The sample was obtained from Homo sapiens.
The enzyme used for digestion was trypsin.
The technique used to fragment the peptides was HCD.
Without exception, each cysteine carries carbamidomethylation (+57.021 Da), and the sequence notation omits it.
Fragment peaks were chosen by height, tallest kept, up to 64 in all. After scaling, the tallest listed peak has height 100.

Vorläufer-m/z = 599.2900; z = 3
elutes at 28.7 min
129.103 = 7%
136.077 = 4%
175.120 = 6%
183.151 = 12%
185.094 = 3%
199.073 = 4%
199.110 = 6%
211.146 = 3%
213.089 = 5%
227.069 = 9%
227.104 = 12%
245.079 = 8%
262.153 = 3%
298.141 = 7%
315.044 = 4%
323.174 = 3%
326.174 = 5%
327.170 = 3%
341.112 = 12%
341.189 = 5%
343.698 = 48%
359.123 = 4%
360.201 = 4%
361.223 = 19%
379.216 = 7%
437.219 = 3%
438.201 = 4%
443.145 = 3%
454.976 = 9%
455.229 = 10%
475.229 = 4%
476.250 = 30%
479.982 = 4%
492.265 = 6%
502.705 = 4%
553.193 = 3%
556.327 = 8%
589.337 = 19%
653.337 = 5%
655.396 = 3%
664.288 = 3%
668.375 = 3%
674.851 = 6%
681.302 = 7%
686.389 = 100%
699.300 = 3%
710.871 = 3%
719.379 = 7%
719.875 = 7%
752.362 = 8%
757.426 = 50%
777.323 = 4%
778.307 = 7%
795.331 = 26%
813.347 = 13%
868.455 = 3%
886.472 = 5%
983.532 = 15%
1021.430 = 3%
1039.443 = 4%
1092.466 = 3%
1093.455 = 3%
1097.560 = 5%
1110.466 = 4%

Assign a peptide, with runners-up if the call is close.
EDNPDKNPEAPLN(+0.98)VSR
Conf.: 0.99

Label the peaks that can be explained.
686.389 [y6] | 757.426 [y7] | 343.698 [y6 2+] | 476.250 [y4] | 795.331 [b7-H2O] | 361.223 [y3] | 589.337 [y5] | 983.532 [y9] | 813.347 [b7] | 227.104 [int PE] | 341.112 [b3-H2O] | 183.151 [int PL-CO] | 455.229 [int NPDK] | 227.069 [b2-H2O] | 245.079 [b2] | 719.875 [y13 2+ iso1] | 379.216 [y7 2+] | 298.141 [int PEA] | 719.379 [y13 2+] | 492.265 [y9 2+] | 175.120 [y1] | 199.110 [int PE-CO] | 1097.560 [y10] | 213.089 [int PD] | 886.472 [y8] | 326.174 [int PLN(+0.98)] | 359.123 [b3] | 1039.443 [b9] | 211.146 [int PL] | 185.094 [int PD-CO] | 262.153 [y2] | 668.375 [y6-H2O] | 1092.466 [b10-H2O] | 1021.430 [b9-H2O] | 1093.455 [b10-NH3] | 699.300 [b6] | 553.193 [b5-H2O] | 868.455 [y8-H2O]